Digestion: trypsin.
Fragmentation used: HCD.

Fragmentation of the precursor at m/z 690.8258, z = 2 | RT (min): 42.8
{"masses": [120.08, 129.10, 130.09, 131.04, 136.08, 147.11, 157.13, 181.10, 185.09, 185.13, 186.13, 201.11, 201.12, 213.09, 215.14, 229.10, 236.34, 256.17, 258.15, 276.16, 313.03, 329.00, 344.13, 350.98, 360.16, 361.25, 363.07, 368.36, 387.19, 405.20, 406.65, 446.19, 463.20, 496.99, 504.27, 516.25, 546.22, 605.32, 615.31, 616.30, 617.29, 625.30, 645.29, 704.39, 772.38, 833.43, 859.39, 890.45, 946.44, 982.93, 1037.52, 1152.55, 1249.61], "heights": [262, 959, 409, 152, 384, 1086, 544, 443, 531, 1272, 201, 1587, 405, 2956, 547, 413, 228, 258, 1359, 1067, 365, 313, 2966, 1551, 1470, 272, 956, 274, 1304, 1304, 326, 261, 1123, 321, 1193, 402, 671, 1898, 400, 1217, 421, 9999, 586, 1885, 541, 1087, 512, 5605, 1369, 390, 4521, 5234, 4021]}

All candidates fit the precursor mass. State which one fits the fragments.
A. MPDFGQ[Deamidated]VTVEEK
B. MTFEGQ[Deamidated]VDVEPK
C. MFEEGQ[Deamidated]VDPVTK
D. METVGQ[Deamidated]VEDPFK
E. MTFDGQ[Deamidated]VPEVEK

Answer A: MPDFGQ[Deamidated]VTVEEK. Match counts for b and y ions: 14 for A, 3 for B, 3 for C, 3 for D and 5 for E.

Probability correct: 99%
Ions assigned: 147.11 y1 | 276.16 y2 | 405.20 y3 | 504.27 y4 | 605.32 y5 | 704.39 y6 | 833.43 y7 | 890.45 y8 | 1037.52 y9 | 1152.55 y10 | 1249.61 y11 | 625.30 y11++ | 229.10 b2 | 344.13 b3 | 129.10 y1-H2O | 130.09 y1-NH3 | 258.15 y2-H2O | 387.19 y3-H2O | 616.30 y11-H2O++ | 201.11 a2 | 185.09 PD-CO internal | 201.12 VT internal | 213.09 PD internal | 360.16 PDF internal | 546.22 PDFGQ[Deamidated] internal | 645.29 PDFGQ[Deamidated]V internal | 120.08 immonium F